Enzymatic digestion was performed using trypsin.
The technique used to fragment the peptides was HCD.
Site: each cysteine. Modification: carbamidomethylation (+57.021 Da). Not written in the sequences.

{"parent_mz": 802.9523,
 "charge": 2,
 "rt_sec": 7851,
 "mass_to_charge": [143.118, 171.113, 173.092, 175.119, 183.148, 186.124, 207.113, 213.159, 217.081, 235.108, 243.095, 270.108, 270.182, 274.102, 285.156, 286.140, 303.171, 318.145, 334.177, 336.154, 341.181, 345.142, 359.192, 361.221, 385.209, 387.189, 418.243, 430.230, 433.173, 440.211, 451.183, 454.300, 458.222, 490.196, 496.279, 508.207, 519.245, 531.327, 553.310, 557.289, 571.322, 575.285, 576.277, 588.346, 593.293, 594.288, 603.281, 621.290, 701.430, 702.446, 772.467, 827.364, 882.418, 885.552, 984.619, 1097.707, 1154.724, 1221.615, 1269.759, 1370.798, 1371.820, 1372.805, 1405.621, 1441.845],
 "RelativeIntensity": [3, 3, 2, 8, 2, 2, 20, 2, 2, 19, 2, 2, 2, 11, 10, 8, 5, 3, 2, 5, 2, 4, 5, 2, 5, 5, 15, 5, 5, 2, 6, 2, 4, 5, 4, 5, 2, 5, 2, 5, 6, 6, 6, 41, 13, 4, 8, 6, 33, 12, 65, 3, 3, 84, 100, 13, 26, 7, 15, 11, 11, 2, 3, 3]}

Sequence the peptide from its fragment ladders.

The precursor is at m/z 802.9523, its charge is 2+, and its neutral mass is 1603.890 Da.

Reading the y ions from the C-terminus, with water plus a proton (19.018) as the start:
y1 175.119: +156.101 = R
y3 361.221: +186.102 = perhaps S + V (order unknown)
y4 418.243: +57.022 = G
y5 531.327: +113.084 = L/I
y6 588.346: +57.019 = G
y7 701.430: +113.084 = L/I
y8 772.467: +71.037 = A
y9 885.552: +113.085 = L/I
y10 984.619: +99.067 = V
y11 1097.707: +113.088 = L/I
y12 1154.724: +57.017 = G
y13 1269.759: +115.035 = D
y14 1370.798: +101.039 = T
y15 1441.845: +71.047 = A
What remains between the final y ion and the whole peptide (MH+)? 163.05 = Y

b ladder as read from the N-terminus, with a proton (1.007) as the base:
b2 235.108: +234.101 = perhaps A + Y, or F + S, or H + P (order unknown)
b3 336.154: +101.046 = T
b4 451.183: +115.029 = D
b5 508.207: +57.024 = G
b6 621.290: +113.083 = L/I

From these steps alone: YATDGLVLALGLG[186.102 Da]R. L is written for L/I.

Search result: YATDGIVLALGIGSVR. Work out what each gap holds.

SV weighs 186.100, for the gap of 186.102.
The whole peptide comes to 1603.893 Da, against 1603.890 measured.

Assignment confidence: 99%
Interpreted peaks: 143.118 int GI-CO, 171.113 int GI, 173.092 int AT, 175.119 y1, 207.113 a2, 213.159 int IV, 217.081 int TD, 235.108 b2, 270.182 int GIV, 274.102 int TDG, 286.140 int DGI, 318.145 b3-H2O, 336.154 b3, 345.142 int ATDG, 361.221 y3, 385.209 int DGIV, 387.189 int TDGI, 418.243 y4, 433.173 b4-H2O, 451.183 b4, 490.196 b5-H2O, 508.207 b5, 531.327 y5, 571.322 y6-NH3, 588.346 y6, 593.293 a6, 603.281 b6-H2O, 621.290 b6, 701.430 y7, 772.467 y8, 885.552 y9, 984.619 y10, 1097.707 y11, 1154.724 y12, 1269.759 y13, 1370.798 y14, 1441.845 y15